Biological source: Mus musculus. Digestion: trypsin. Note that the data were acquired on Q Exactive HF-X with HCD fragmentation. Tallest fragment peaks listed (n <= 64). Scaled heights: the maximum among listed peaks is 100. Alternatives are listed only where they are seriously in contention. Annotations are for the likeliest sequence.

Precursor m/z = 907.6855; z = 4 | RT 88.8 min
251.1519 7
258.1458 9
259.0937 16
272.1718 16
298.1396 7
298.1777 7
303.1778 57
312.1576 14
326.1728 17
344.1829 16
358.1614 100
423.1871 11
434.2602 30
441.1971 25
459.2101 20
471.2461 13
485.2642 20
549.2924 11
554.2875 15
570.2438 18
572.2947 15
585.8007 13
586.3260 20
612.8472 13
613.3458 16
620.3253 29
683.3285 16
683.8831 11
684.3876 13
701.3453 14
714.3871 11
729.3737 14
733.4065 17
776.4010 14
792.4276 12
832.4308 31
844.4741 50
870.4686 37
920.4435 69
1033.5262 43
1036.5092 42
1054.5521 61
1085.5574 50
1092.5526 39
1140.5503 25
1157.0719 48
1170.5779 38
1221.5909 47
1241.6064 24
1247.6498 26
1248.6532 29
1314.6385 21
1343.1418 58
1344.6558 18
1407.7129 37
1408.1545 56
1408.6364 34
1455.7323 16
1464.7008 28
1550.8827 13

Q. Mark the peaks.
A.
- LTE-H2O internal, 326.1728
- LTE internal, 344.1829
- b3, 358.1614
- y4, 434.2602
- EDLT internal, 459.2101
- b4, 471.2461
- y5, 549.2924
- b5-H2O, 554.2875
- b5, 572.2947
- y6, 620.3253
- b6-H2O, 683.3285
- b6, 701.3453
- y7, 733.4065
- y14++, 792.4276
- y8, 870.4686
- y10, 1085.5574
- y19++, 1092.5526
- y20++, 1157.0719
- y21++, 1221.5909
- y22++, 1314.6385
- y23++, 1343.1418
- y13, 1455.7323

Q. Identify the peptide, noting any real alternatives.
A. IEDLTELEGWEELEDNEKEQISQHIADLSSK (confidence 0.99)
Probable second peptide in the scan: LIEEKGAVEALAAALAHISGATSVDQR (3+, m/z 907.49): y2 303.1778, b4 485.2642, y9 920.4435, y10 1033.5262, b16 1550.8827